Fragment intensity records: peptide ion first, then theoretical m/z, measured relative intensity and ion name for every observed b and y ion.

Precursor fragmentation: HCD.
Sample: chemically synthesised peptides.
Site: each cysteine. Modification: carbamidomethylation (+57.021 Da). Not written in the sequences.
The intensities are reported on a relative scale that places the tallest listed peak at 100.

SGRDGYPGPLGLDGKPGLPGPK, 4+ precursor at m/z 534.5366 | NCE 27
(965.541,3) "y10"
(850.515,2) "y9"
(790.348,37) "b8"
(750.433,32) "y16++"
(701.906,42) "y15++"
(683.369,2) "y21+++"
(673.396,57) "y14++"
(665.398,31) "y7"
(664.362,3) "y20+++"
(636.274,86) "b6"
(631.327,2) "b20+++"
(624.869,23) "y13++"
(612.320,3) "b19+++"
(585.799,2) "b12++"
(568.327,58) "y12++"
(539.816,8) "y11++"
(523.267,1) "b16+++"
(500.746,4) "b10++"
(500.624,100) "y16+++"
(483.274,5) "y10++"
(473.210,2) "b5"
(449.266,54) "y14+++"
(444.204,12) "b9++"
(425.761,11) "y9++"
(398.240,8) "y4"
(395.678,22) "b8++"
(367.167,14) "b7++"
(333.203,13) "y7++"
(318.640,6) "b6++"
(244.166,3) "y2"
(147.113,3) "y1"
(145.061,1) "b2"

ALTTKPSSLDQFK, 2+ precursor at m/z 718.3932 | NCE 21
(1289.674,5) "b12"
(1142.605,6) "b11"
(1049.563,9) "y9"
(1014.547,11) "b10"
(921.468,100) "y8"
(626.333,34) "y11++"
(575.809,6) "y10++"
(525.285,7) "y9++"
(515.319,16) "b5"
(422.240,11) "y3"
(387.224,11) "b4"
(294.181,7) "y2"
(286.176,17) "b3"
(185.128,6) "b2"
(147.113,14) "y1"

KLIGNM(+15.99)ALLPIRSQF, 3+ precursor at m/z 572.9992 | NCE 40
(1044.620,1) "y9"
(973.583,4) "y8"
(860.499,18) "y7"
(857.491,10) "b8"
(776.456,2) "b14++"
(747.415,100) "y6"
(744.407,21) "b7"
(673.370,12) "b6"
(650.362,9) "y5"
(537.278,6) "y4"
(526.335,16) "b5"
(412.292,1) "b4"
(374.211,10) "y6++"
(372.707,2) "b7++"
(355.270,4) "b3"
(337.189,22) "b6++"
(263.671,1) "b5++"
(242.186,2) "b2"
(166.086,7) "y1"

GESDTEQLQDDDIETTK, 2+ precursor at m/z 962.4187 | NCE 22
(1434.659,32) "y12"
(1177.558,73) "y10"
(1064.474,100) "y9"
(988.422,20) "b9"
(936.416,70) "y8"
(869.387,32) "y15++"
(860.363,53) "b8"
(821.389,32) "y7"
(747.279,42) "b7"
(619.221,24) "b6"
(490.178,17) "b5"
(478.251,35) "y4"
(349.208,35) "y3"
(248.160,16) "y2"
(147.113,23) "y1"

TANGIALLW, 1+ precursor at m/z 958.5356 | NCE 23
(786.451,6) "y7"
(754.446,100) "b8"
(672.408,3) "y6"
(641.362,70) "b7"
(615.386,1) "y5"
(528.278,24) "b6"
(502.302,14) "y4"
(457.241,14) "b5"
(431.265,2) "y3"
(344.156,4) "b4"
(318.181,4) "y2"
(287.135,1) "b3"
(205.097,1) "y1"

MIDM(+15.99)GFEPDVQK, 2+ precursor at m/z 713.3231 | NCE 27
(1294.598,4) "y11"
(1181.514,77) "y10"
(1151.475,7) "b10"
(1066.487,21) "y9"
(1052.406,4) "b9"
(919.452,80) "y8"
(862.430,23) "y7"
(840.327,12) "b7"
(715.362,30) "y6"
(711.284,8) "b6"
(647.803,5) "y11++"
(591.261,23) "y10++"
(586.320,100) "y5"
(564.216,5) "b5"
(533.747,7) "y9++"
(507.194,9) "b4"
(489.267,4) "y4"
(374.240,13) "y3"
(360.159,29) "b3"
(275.171,22) "y2"
(245.132,25) "b2"
(147.113,19) "y1"

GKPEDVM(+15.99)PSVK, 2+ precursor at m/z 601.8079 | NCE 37
(1017.492,40) "y9"
(920.439,40) "y8"
(791.397,43) "y7"
(773.350,4) "b7"
(676.370,18) "y6"
(626.314,2) "b6"
(577.301,19) "y5"
(573.297,1) "y10++"
(527.246,1) "b5"
(509.250,76) "y9++"
(430.266,100) "y4"
(387.179,1) "b7++"
(333.213,7) "y3"
(283.176,2) "b3"
(246.181,13) "y2"
(186.124,57) "b2"
(147.113,23) "y1"

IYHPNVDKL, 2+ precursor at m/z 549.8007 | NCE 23
(839.405,29) "b7"
(822.447,44) "y7"
(724.378,13) "b6"
(685.388,88) "y6"
(493.259,49) "y8++"
(414.214,89) "b3"
(411.727,100) "y7++"
(277.155,16) "b2"
(260.197,14) "y2"
(132.102,10) "y1"

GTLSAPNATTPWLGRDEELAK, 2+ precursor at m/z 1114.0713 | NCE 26
(1955.982,7) "y18"
(1797.913,40) "y16"
(1515.780,12) "y13"
(1414.733,7) "y12"
(1313.685,39) "y11"
(1041.019,9) "b20++"
(1035.037,20) "y19++"
(978.495,26) "y18++"
(934.979,24) "y17++"
(917.469,11) "y8"
(899.460,100) "y16++"
(589.319,9) "y5"
(460.277,7) "y4"
(430.230,7) "b5"
(331.234,8) "y3"
(218.150,8) "y2"